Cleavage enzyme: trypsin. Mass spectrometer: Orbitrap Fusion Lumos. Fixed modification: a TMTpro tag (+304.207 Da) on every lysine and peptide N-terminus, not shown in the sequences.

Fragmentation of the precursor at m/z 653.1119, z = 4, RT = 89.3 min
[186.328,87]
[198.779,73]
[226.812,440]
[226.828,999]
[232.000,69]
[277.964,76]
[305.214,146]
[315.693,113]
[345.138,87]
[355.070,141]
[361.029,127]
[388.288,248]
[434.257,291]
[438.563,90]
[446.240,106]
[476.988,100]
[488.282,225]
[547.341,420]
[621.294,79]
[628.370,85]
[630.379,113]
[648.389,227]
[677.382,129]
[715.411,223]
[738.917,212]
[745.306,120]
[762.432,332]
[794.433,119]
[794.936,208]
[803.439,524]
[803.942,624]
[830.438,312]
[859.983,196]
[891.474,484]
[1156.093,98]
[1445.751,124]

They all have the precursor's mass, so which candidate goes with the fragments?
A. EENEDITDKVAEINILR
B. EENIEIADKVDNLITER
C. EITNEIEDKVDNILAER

(C)
Matched fragment ions of the b and y series: 2 for A, 1 for B and 11 for C.

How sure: very strong
Labelled peaks:
305.214: cleaved tag
345.138: internal-TNE
434.257: b1+
488.282: y4+
547.341: b2+
630.379: b3-H2O+
648.389: b3+
677.382: internal-EDK
715.411: y6+
738.917: y10++
762.432: b4+
794.433: y11-H2O++
794.936: y11-NH3++
803.439: y11++
803.942: y11++ M+1
830.438: y7+
859.983: y12++
891.474: b5+